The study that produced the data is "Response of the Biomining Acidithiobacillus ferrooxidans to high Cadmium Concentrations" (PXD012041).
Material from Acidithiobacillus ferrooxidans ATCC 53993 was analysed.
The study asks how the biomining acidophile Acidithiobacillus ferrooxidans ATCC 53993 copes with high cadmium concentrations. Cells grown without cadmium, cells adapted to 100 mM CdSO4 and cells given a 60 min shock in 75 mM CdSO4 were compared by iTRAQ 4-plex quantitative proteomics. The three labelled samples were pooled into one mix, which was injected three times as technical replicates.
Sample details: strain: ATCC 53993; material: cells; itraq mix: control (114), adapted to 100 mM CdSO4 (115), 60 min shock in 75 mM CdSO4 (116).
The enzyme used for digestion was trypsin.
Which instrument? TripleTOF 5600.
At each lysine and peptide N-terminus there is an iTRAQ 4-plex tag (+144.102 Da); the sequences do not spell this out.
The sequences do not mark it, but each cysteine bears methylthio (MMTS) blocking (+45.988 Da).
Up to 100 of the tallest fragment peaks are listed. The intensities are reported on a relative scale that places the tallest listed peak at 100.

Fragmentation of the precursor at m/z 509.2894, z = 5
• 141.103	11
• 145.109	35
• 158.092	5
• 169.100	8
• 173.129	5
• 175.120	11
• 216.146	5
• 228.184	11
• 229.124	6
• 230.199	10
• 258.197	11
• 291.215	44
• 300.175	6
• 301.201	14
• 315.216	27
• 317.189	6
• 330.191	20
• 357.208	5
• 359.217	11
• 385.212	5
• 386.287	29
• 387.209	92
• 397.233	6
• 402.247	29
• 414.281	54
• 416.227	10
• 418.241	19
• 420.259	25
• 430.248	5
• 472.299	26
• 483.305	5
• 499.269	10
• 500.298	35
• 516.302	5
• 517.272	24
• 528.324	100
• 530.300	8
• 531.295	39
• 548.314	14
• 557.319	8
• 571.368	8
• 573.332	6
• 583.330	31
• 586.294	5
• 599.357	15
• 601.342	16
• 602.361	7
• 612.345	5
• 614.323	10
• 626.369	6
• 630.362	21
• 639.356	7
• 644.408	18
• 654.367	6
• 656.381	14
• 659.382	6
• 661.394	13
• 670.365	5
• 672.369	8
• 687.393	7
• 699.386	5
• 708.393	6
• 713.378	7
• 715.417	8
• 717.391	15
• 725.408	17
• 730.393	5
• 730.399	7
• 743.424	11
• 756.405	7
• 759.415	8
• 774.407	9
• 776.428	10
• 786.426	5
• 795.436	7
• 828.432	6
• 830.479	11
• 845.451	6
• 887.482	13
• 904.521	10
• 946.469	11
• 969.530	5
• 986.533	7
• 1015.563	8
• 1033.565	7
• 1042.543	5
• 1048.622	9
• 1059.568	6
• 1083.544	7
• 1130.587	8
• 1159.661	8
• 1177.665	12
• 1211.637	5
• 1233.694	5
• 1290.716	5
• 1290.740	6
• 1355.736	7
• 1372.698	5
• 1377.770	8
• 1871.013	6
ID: AGGGLTAPALTDKDRADIITAAR
Reliability: 99%
PTMs: only the fixed ones
Calculated mass: 2541.4118 Da
Matched intensity: 30%
Bond coverage: 13 of 22
Stretches of unproven order: P8-L10, T11-D12, K13-R15, A16-D17
Peaks accounted for:
m/z 145.109: tag ion
m/z 158.092: y1-NH3
m/z 175.120: y1
m/z 216.146: b1
m/z 317.189: y3
m/z 330.191: b3
m/z 359.217: a4
m/z 387.209: b4
m/z 418.241: y4
m/z 472.299: a5
m/z 500.298: b5
m/z 583.330: b6-H2O
m/z 601.342: b6
m/z 602.361: internal-LTDK
m/z 644.408: y6
m/z 654.367: b7-H2O
m/z 672.369: b7
m/z 687.393: y11^2+
m/z 776.428: y22^3+
m/z 786.426: y13-H2O^2+
m/z 795.436: y13^2+
m/z 830.479: y8
m/z 969.530: y9-NH3
m/z 1871.013: y16
Apparently also in the isolation window: IGVNAGSLEKDIQEK (4+), giving y1 291.215, b2 315.216, b3 414.281, y2 420.259, b4 528.324, y3 548.314, b6 656.381, y4 661.394, y6 1048.622, y7 1177.665, y8 1290.740